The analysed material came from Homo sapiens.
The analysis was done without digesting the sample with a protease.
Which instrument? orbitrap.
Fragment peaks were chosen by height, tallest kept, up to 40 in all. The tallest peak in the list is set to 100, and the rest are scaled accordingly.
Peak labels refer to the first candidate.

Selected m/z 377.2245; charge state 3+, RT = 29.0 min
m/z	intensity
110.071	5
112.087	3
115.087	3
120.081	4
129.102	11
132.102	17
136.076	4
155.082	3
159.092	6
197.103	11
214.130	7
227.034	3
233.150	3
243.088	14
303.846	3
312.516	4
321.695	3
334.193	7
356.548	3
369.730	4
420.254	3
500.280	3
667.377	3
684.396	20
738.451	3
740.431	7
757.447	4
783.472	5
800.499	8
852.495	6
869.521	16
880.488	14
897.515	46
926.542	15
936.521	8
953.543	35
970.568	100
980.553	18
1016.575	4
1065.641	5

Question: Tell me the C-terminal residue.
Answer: Leucine or isoleucine (L/I).

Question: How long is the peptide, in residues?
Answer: Number of residues: 9.

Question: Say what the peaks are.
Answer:
immonium R-NH3 112.09
y1 132.10
immonium W 159.09
b2-NH3 197.10
b2 214.13
y2 233.15
b5-NH3++ 334.19
b5-NH3 667.38
b6 783.47
a7 869.52
b7-NH3 880.49
b7 897.52
b8-H2O 980.55

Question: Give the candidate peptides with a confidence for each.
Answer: GRWKRVNTL - 99%

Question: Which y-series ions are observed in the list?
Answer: y1 and y2.

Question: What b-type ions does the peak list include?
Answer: b2, b6 and b7.

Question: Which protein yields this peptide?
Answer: Plexin-B2 (PLXNB2, O15031), residues 1537 to 1545.